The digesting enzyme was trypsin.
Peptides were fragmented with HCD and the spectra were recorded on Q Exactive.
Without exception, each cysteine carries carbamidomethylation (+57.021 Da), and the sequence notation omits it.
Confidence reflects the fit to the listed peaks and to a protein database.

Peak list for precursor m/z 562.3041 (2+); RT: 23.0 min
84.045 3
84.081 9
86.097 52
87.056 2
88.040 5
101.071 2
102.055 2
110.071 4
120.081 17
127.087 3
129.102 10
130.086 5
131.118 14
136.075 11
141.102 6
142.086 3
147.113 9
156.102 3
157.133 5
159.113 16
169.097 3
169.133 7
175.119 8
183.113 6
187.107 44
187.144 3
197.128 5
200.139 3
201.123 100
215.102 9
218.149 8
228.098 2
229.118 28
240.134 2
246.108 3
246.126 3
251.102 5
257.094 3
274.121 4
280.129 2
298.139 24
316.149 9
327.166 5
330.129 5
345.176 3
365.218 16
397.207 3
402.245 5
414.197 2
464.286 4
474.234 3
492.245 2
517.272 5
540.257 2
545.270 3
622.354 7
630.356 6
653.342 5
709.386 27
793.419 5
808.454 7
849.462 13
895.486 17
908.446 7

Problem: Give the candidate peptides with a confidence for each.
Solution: DLSVSGTVFAK
Estimated confidence: firm, 99%

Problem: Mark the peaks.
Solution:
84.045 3 none
84.081 9 imm K-17
86.097 52 imm L/I
87.056 2 none
88.040 5 a1
101.071 2 none
102.055 2 none
110.071 4 none
120.081 17 imm F
127.087 3 none
129.102 10 y1-18
130.086 5 y1-17
131.118 14 none
136.075 11 none
141.102 6 none
142.086 3 none
147.113 9 y1
156.102 3 none
157.133 5 none
159.113 16 int. SV-28
169.097 3 int. SV-18
169.133 7 none
175.119 8 none
183.113 6 none
187.107 44 int. SV
187.144 3 none
197.128 5 none
200.139 3 y2-18
201.123 100 a2
215.102 9 none
218.149 8 y2
228.098 2 int. SGT-18
229.118 28 b2
240.134 2 none
246.108 3 int. SGT
246.126 3 none
251.102 5 none
257.094 3 none
274.121 4 none
280.129 2 none
298.139 24 b3-18
316.149 9 b3
327.166 5 none
330.129 5 none
345.176 3 int. VSGT
365.218 16 y3
397.207 3 b4-18
402.245 5 none
414.197 2 none
464.286 4 y4
474.234 3 none
492.245 2 none
517.272 5 none
540.257 2 none
545.270 3 none
622.354 7 y6
630.356 6 none
653.342 5 none
709.386 27 y7
793.419 5 none
808.454 7 y8
849.462 13 none
895.486 17 y9
908.446 7 none

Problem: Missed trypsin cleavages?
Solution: No, none.

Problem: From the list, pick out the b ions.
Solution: b2 and b3.

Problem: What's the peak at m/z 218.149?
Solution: Peak m/z 218.149 -> y2: the last 2 residues (AK), charge 1+.

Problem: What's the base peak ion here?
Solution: Peak m/z 201.123 -> a2: the first 2 residues (DL), charge 1+, minus CO.